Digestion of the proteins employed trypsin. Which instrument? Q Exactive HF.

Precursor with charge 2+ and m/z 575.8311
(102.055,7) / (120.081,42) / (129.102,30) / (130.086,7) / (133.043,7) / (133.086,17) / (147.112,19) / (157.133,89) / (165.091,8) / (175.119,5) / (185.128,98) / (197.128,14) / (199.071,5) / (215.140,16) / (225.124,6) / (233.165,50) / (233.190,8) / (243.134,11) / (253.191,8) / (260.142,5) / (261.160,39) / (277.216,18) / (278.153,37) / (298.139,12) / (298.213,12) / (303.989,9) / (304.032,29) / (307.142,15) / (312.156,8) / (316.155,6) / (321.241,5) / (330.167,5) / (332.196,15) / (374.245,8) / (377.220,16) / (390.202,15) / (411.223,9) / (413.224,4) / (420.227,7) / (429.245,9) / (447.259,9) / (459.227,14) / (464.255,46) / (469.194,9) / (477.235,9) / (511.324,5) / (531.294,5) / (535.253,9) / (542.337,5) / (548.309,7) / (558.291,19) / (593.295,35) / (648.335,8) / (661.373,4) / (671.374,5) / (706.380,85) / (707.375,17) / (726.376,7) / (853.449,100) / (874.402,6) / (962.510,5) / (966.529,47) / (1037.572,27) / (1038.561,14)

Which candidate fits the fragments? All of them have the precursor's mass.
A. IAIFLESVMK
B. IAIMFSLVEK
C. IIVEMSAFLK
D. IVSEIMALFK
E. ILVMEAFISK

Option A.

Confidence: 0.99
What each peak is: y1 147.112, y2 278.153, y3 377.220, y4 464.255, y5 593.295, y6 706.380, y7 853.449, y8 966.529, y9 1037.572, b2 185.128, b3 298.213, y1-H2O 129.102, y1-NH3 130.086, y2-H2O 260.142, a2 157.133, internal-LE-CO 215.140, internal-LE-H2O 225.124, internal-IF-CO 233.165, internal-LE 243.134, internal-IF 261.160, internal-LES-H2O 312.156, internal-LES 330.167, internal-AIF 332.196, internal-IFL 374.245, internal-FLE 390.202, internal-FLES 477.235, imm. E 102.055, imm. F 120.081